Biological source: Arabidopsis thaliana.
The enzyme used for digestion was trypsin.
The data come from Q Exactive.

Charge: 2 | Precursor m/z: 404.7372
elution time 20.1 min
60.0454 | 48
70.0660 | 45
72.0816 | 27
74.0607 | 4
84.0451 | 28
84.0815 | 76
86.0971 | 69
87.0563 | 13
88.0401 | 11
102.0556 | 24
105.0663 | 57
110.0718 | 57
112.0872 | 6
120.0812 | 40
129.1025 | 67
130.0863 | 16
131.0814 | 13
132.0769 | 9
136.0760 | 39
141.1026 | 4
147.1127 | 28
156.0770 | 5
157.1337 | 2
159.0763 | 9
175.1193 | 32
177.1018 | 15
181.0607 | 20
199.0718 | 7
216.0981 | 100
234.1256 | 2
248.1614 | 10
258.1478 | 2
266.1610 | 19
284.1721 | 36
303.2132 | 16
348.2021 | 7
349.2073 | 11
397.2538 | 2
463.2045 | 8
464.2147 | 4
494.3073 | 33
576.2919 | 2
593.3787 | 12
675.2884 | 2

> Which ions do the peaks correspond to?
ion	m/z
y1 +K	147.1127
y2 +H	284.1721
y3 +L	397.2538
y4 +P	494.3073
y5 +V	593.3787
b2 +SQ	216.0981
y1-H2O	129.1025
y1-NH3	130.0863
y2-H2O	266.1610
b2-NH3	199.0718
a1	60.0454
int. PLH	348.2021
Imm-P	70.0660
Imm-V	72.0816
Imm-Q-NH3	84.0451
Imm-K-NH3	84.0815
Imm-L/I	86.0971
Imm-H	110.0718

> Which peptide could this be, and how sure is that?
SQVPLHK
Probability correct: 0.99

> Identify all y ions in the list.
y1, y2, y3, y4 and y5.

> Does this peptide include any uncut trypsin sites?
The peptide contains none.